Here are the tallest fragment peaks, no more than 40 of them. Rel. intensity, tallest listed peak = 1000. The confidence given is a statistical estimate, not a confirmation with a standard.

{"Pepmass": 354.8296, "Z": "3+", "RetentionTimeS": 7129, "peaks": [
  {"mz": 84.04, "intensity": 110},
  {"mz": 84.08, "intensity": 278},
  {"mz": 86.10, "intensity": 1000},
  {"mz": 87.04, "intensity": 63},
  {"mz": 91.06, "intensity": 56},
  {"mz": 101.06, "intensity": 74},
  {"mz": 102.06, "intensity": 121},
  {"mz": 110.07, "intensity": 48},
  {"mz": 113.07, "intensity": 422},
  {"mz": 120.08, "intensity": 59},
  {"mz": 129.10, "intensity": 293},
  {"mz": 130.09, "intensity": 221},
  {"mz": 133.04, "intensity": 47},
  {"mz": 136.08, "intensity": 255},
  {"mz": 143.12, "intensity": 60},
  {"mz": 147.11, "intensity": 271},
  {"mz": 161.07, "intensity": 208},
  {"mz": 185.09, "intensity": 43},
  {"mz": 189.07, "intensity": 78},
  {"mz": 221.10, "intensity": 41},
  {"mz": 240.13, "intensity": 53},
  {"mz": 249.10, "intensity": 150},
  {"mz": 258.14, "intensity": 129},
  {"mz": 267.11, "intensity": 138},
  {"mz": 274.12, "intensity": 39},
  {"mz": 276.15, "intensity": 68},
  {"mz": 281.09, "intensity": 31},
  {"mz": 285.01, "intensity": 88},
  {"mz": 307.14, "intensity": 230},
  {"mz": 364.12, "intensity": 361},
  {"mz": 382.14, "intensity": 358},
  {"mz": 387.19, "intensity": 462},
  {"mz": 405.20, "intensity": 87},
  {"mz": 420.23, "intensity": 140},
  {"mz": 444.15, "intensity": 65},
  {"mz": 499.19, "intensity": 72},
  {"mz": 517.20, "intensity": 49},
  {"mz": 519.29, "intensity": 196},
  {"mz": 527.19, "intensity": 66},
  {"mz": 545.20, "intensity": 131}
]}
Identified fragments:
y1	147.11
y2	276.15
y3	405.20
b2	267.11
b3	382.14
b4	545.20
y1-H2O	129.10
y1-NH3	130.09
y2-H2O	258.14
y3-H2O	387.19
b2-H2O	249.10
b3-H2O	364.12
b4-H2O	527.19
a1	102.06
a4	517.20
imm E-H2O	84.04
imm K-NH3	84.08
imm L/I	86.10
imm H	110.07
imm Y	136.08
Proposed peptides:
* EHDYLEEK (confidence 99%)
Mods: none; Chemical formula: C46H67N11O18; Precursor error: +0.4 ppm; Intensity explained: 69%; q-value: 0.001; Organism: Helicobacter pylori; Precursor neutral mass: 1061.467 Da; Residues whose order the peaks leave open: E1-H2

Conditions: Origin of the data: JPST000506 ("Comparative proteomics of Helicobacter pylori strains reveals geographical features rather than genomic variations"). Recorded for this sample: organism: Helicobacter pylori. The digesting enzyme was trypsin.